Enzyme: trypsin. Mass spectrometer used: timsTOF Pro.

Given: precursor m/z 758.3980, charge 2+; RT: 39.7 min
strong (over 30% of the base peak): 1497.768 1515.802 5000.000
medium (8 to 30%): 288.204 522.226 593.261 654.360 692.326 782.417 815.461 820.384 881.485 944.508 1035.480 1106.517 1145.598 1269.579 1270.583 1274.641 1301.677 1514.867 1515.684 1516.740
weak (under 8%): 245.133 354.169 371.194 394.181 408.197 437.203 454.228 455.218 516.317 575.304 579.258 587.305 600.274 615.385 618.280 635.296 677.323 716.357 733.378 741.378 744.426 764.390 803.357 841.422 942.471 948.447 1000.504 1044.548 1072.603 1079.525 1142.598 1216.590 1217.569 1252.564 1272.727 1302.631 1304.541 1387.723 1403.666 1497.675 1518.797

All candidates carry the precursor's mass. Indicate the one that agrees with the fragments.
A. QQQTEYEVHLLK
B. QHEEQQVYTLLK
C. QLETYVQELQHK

QLETYVQELQHK, candidate C. The counts of b and y ions that match are 1 for A, 1 for B and 8 for C.

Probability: 0.99
Labelled peaks: y(6) at 782.417, y(7) at 881.485, y(9) at 1145.598, y(10) at 1274.641, y(5) at 654.360, y(8) at 1044.548, y(11) at 1387.723, b(6)-H2O at 716.357, b(4)-NH3 at 455.218, b(3)-NH3 at 354.169, b(3) at 371.194, b(5)-NH3 at 618.280, b(4)-H2O at 454.228